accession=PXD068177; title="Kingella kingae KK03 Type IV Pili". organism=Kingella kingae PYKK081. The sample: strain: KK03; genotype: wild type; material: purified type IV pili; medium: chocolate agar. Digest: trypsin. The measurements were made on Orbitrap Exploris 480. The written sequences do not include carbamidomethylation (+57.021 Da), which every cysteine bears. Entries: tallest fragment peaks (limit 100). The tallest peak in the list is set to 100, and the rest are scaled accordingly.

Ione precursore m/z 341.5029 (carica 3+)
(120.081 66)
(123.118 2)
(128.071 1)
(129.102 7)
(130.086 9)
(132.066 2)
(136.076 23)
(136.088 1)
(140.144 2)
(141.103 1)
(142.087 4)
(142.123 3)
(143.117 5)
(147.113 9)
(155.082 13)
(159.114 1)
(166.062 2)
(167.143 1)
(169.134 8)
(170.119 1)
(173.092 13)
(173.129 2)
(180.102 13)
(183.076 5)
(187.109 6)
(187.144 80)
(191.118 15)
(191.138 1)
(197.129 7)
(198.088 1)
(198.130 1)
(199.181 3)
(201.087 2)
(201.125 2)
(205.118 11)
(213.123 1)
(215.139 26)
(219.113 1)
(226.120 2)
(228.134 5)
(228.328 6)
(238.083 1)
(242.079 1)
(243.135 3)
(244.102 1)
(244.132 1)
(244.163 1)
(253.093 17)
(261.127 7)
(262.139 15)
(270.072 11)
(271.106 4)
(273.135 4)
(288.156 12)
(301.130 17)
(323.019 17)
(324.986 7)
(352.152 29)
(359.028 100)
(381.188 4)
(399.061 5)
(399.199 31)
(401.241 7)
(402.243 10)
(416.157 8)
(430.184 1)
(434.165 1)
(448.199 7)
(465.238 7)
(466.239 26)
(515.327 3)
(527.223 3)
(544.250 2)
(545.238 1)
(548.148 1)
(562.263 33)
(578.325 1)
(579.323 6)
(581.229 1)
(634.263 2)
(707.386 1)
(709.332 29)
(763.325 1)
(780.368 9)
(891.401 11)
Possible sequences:
- LEAFYHDK (0.99)
Molecular formula: C48H67N11O14
Calculated monoisotopic mass: 1021.4869 Da
Error: -0.0 ppm
Share of listed intensity explained: 36%
From protein: Outer membrane protein assembly factor BamA (bamA, A0AAX2J2Y1)
Taxon: Kingella kingae
Measured neutral mass: 1021.487 Da
Stretches of unproven order: L1-E2
Assigned peaks: 120.081: immonium F | 562.263: y4+ | 399.199: y3+ | 709.332: y5+ | 215.139: a2+ | 136.076: immonium Y | 262.139: y2+ | 891.401: y7-H2O+ | 130.086: y1-NH3+ | 780.368: y6+ | 147.113: y1+ | 416.157: internal-YHD | 448.199: internal-FYH | 129.102: y1-H2O+ | 381.188: b6++ | 243.135: b2+ | 544.250: y4-H2O+ | 244.132: y2-H2O+ | 545.238: y4-NH3+